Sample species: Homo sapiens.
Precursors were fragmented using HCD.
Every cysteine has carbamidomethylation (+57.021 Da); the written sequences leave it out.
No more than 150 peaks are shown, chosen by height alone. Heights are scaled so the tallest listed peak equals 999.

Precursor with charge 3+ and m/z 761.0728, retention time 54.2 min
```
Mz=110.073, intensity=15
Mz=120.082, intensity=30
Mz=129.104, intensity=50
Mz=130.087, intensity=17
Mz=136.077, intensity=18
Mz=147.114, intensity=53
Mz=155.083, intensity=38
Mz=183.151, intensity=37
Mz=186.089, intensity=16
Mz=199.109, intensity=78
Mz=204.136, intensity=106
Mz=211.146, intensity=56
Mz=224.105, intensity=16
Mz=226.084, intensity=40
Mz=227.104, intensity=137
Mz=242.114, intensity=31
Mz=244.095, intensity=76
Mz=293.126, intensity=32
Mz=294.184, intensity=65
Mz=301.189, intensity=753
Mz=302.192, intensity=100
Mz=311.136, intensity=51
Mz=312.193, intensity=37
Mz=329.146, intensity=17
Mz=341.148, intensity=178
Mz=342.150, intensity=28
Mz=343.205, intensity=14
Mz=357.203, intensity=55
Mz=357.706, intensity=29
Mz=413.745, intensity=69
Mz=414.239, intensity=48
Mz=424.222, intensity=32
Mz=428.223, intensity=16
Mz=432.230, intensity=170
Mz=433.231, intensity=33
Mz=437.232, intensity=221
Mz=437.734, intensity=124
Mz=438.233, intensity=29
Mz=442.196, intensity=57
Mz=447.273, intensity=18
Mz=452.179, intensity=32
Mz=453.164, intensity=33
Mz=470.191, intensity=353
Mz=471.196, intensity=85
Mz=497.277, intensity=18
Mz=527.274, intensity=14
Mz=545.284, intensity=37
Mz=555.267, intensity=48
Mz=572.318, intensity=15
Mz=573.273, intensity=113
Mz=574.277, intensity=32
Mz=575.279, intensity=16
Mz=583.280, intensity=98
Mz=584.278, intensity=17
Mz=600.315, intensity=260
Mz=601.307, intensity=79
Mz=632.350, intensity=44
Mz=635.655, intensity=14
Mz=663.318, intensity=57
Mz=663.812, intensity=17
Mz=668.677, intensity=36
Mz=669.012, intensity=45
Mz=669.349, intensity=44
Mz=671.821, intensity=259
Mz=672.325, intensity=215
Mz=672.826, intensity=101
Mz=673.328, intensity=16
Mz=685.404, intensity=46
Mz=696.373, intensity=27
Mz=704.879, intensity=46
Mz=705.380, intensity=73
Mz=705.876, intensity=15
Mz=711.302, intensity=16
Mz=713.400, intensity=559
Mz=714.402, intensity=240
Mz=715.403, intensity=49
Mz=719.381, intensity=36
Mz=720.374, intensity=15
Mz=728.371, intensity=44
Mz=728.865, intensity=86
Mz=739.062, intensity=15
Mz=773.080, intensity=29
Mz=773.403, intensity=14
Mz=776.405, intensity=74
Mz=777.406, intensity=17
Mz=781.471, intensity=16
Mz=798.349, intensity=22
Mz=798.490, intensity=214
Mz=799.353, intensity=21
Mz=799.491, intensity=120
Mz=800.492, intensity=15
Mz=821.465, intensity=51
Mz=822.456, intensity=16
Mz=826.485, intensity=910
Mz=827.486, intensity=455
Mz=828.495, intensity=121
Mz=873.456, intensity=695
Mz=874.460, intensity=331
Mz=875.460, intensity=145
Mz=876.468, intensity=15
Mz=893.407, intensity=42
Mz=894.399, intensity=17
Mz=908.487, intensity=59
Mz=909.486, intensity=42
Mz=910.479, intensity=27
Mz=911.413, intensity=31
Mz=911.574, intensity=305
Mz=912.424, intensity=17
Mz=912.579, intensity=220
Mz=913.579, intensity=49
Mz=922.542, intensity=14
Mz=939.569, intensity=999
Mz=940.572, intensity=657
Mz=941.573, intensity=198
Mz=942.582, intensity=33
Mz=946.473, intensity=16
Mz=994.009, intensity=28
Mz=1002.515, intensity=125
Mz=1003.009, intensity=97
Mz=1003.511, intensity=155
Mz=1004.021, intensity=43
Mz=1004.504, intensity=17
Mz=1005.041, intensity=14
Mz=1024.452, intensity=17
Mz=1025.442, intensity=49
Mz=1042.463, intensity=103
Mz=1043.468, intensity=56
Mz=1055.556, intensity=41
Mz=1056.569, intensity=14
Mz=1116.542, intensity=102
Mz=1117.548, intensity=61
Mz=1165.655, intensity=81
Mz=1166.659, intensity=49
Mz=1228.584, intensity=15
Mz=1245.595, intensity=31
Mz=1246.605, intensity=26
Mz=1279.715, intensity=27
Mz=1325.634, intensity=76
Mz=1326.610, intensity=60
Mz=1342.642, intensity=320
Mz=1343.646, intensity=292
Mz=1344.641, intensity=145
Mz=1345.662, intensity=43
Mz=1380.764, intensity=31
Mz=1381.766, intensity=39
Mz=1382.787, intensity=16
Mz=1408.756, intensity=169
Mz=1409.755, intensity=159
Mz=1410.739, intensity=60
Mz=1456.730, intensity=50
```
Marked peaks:
ion	m/z
y1 +K	147.114
y2 +G	204.136
y3 +P	301.189
y4 +M	432.230
y6 +SI	632.350
y7 +S	719.381
y8 +G	776.405
y9 +P	873.456
y9 2+	437.232
y11 +NE	1116.542
y12 +E	1245.595
y13 +P	1342.642
y13 2+	671.821
y14 2+ +L	728.371
b6	600.315
b7 +L	713.400
b7 2+	357.203
b8 +I	826.485
b8 2+	413.745
b9 +L	939.569
b12 +PEN	1279.715
b13 +E	1408.756
b13 2+	704.879
y1-H2O	129.104
y1-NH3	130.087
y9-H2O 2+	428.223
b7-NH3	696.373
b9-NH3	922.542
b15-NH3 2+	773.403
a6	572.318
a7	685.404
a8	798.490
a9	911.574
a13	1380.764
internal PG	155.083
internal LP-CO	183.151
internal PE-CO	199.109
internal LP	211.146
internal PGS-H2O	224.105
internal EN-H2O	226.084
internal PE	227.104
internal PGS	242.114
internal EN	244.095
internal PGSS	329.146
internal PEN	341.148
internal PENE	470.191
internal PGSSIM	573.273
y3 isotope	302.192
internal PEN isotope	342.150
b7 2+ isotope	357.706
y4 isotope	433.231
y9 2+ isotope	437.734
y9 2+ 2nd isotope	438.233
internal PENE isotope	471.196
internal PGSSIM isotope	574.277
internal PGSSIM 2nd isotope	575.279
y13 2+ isotope	672.325
y13 2+ 2nd isotope	672.826
y13 2+ 3rd isotope	673.328
b13 2+ isotope	705.380
b13 2+ 2nd isotope	705.876
b7 isotope	714.402
b7 2nd isotope	715.403
y8 isotope	777.406
a8 isotope	799.491
a8 2nd isotope	800.492
b8 isotope	827.486
b8 2nd isotope	828.495
y9 isotope	874.460
y9 2nd isotope	875.460
y9 3rd isotope	876.468
a9 isotope	912.579
a9 2nd isotope	913.579
b9 isotope	940.572
b9 2nd isotope	941.573
b9 3rd isotope	942.582
y11 isotope	1117.548
y12 isotope	1246.605
y13 isotope	1343.646
y13 2nd isotope	1344.641
a13 isotope	1381.766
b13 isotope	1409.755
Assignment: RSGLGELILPENEPGSSIMPGK
Certainty: very strong, 99%
Formula: C98H165N27O33S | Calculated monoisotopic mass: 2280.1784 Da | Precursor mass error: +8.0 ppm | Share of listed intensity explained: 82% | Species: Homo sapiens | Neutral mass: 2280.197 Da | Residues whose order the peaks leave open: R1-E6, S17-I18